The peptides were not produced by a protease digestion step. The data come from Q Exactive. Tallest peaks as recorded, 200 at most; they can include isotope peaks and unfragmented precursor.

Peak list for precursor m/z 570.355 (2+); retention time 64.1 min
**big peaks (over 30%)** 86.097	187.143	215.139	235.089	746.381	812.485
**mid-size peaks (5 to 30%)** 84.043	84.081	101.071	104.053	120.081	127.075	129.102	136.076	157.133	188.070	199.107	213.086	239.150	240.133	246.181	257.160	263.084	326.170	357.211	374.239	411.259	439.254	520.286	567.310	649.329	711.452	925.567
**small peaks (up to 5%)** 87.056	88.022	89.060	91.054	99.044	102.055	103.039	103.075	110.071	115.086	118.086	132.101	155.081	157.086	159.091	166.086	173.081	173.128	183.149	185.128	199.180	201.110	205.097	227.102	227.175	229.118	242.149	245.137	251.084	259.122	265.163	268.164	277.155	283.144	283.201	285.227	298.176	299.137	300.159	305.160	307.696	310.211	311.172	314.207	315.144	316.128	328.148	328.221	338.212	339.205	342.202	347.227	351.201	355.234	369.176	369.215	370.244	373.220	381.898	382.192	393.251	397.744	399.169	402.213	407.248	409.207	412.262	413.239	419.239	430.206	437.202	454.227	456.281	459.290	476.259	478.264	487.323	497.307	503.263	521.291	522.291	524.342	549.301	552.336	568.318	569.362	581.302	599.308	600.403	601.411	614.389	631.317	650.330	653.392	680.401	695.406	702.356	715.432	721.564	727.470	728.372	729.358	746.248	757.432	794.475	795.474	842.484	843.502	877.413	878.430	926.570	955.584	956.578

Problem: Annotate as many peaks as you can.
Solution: y1 +V = 118.086; y2 +K = 246.181; y3 +Q = 374.239; y4 +I = 487.323; y5 +L = 600.403; y6 +D = 715.432; y7 +P = 812.485; y8 +L = 925.567; b2 +TL = 215.139; b3 +L = 328.221; b6 +PDL = 653.392; y3-NH3 = 357.211; y7-H2O = 794.475; y7-H2O^2+ = 397.744; b3-H2O = 310.211; b5-H2O = 522.291; a2 = 187.143; internal LPD = 326.170; internal DLI = 342.202; internal LIQ = 355.234; internal IQK = 370.244; internal LLPD = 439.254; internal PDLIQ = 567.310; internal PDLIQK = 695.406; imm Q-NH3 = 84.043; imm K-NH3 = 84.081; imm L/I = 86.097; imm Q = 101.071; internal PDLIQ 13C = 568.318; y5 13C = 601.411; y7-H2O 13C = 795.474; y8 13C = 926.570

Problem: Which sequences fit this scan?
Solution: TLLPDLIQKV [near certain]

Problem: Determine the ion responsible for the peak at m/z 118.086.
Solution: Peak m/z 118.086 -> y1: the last residue (V), charge 1+.

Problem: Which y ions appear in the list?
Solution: y1, y2, y3, y4, y5, y6, y7 and y8.